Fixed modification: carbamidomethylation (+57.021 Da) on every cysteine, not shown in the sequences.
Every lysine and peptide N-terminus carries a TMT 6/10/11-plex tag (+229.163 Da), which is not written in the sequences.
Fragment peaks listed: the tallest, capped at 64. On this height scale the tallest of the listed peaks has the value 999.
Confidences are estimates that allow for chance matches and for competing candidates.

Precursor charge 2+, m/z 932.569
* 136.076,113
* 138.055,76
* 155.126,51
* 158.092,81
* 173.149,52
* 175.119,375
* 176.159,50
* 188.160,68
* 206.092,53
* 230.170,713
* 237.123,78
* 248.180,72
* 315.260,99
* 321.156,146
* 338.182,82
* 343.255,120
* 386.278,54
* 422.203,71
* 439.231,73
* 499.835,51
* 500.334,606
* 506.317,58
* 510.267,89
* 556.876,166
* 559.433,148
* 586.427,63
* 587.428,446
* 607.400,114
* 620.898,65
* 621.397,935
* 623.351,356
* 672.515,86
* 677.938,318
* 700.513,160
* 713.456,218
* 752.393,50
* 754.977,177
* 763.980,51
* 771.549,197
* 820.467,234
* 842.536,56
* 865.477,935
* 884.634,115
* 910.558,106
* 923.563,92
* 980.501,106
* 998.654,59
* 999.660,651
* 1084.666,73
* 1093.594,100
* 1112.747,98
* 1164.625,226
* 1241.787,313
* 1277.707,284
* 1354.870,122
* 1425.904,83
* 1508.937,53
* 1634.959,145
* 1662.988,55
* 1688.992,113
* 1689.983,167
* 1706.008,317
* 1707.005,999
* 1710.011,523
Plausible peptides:
1. KLALDIEIATYR - 80%
2. KLALDLEIATYR - 15%
Mass alone cannot separate the I and L versions.
Neutral mass: 1863.123 Da
Peaks accounted for under the best match: 136.076 = imm. Y, 158.092 = y1-NH3, 175.119 = y1, 230.170 = whole tag, 321.156 = y2-NH3, 338.182 = y2, 422.203 = y3-NH3, 439.231 = y3, 510.267 = y4, 556.876 = b6²⁺, 559.433 = a1, 587.428 = b1, 621.397 = b7²⁺, 623.351 = y5, 672.515 = a2, 677.938 = b8²⁺, 700.513 = b2, 713.456 = b9²⁺, 752.393 = y6, 754.977 = b10-H2O²⁺, 763.980 = b10²⁺, 771.549 = b3, 865.477 = y7, 884.634 = b4, 923.563 = precursor-H2O²⁺, 980.501 = y8, 999.660 = b5, 1093.594 = y9, 1112.747 = b6, 1164.625 = y10, 1241.787 = b7, 1277.707 = y11, 1354.870 = b8, 1425.904 = b9, 1508.937 = b10-H2O

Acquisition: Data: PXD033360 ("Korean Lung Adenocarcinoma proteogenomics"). The specimen is from Homo sapiens. Conditions of this sample: material: lung tissue; clinical group: never-smoker lung adenocarcinoma without EGFR or ALK alteration; extract: tryptic peptides, high-pH reversed-phase fraction, global proteome; fraction: 19. Proteolysis was carried out with trypsin. Tandem mass spectra were obtained on Q Exactive by means of HCD fragmentation.